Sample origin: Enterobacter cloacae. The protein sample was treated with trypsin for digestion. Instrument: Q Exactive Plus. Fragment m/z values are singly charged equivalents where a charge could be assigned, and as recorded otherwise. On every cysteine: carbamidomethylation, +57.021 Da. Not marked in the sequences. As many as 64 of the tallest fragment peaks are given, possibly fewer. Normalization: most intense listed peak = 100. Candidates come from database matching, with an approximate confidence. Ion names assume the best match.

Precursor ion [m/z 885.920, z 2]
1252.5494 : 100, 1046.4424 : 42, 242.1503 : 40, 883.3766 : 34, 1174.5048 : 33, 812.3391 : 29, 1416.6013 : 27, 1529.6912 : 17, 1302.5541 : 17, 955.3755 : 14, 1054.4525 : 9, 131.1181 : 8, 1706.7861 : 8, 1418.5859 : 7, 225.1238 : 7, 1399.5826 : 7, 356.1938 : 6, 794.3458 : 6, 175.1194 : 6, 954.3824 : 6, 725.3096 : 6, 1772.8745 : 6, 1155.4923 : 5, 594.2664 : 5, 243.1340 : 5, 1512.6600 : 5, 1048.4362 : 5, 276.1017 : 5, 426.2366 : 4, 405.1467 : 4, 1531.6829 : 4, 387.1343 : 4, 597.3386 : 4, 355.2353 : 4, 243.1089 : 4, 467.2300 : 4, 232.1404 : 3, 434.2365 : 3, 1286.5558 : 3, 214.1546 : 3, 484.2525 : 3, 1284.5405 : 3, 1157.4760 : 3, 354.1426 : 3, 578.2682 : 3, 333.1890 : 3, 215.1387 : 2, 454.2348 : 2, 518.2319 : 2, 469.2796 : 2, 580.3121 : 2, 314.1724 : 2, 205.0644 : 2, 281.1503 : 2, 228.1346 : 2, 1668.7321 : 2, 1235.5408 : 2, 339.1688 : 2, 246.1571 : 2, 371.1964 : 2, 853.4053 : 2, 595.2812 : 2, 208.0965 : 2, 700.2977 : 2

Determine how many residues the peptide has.
15 residues.

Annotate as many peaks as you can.
y1 +R 175.1194
y2 +A 246.1571
y3 +S 333.1890
y4 +T 434.2365
y5 +C 594.2664
y6 +M 725.3096
y7 +S 812.3391
y8 +A 883.3766
y9 +Y 1046.4424
y10 +Q 1174.5048
y11 +Q 1302.5541
y12 +N 1416.6013
y13 +I 1529.6912
b2 +LQ 242.1503
b3 +I 355.2353
b4 +N 469.2796
b5 +Q 597.3386
y10-17 1157.4760
y11-18 1284.5405
y12-17 1399.5826
y12-17(2+) 700.2977
y13-17 1512.6600
b2-17 225.1238
b5-17 580.3121
a2 214.1546
internal IN 228.1346
internal NQ 243.1089
internal QIN 356.1938
internal QINQ 484.2525

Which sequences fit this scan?
* LQINQQYASMCTSAR, secure

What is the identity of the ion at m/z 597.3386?
At m/z 597.3386 the ion is b5, which denotes the first 5 residues (LQINQ), charge 1+.